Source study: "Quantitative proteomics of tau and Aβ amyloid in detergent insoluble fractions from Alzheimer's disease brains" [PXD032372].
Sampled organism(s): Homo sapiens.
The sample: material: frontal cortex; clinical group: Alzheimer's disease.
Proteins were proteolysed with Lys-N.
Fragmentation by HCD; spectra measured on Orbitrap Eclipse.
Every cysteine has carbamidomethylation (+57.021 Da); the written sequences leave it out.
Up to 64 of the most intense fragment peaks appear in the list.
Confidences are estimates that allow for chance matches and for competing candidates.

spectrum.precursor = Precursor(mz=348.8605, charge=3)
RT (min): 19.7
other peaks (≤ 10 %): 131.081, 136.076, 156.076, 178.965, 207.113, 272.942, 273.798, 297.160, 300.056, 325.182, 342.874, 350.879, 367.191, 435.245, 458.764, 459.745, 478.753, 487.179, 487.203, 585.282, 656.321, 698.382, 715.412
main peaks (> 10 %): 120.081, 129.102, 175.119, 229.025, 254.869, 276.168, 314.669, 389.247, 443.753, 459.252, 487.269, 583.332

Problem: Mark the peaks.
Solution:
y1: 175.119
y2: 276.168
y3: 389.247
y5: 583.332
y7++: 443.753
y8++: 487.269
y8+++: 325.182
b6: 656.321
y7-NH3++: 435.245
y8-NH3++: 478.753
a2: 131.081
Imm-F: 120.081

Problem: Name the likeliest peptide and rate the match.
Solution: ASFRGHITR
Est. probability: 0.99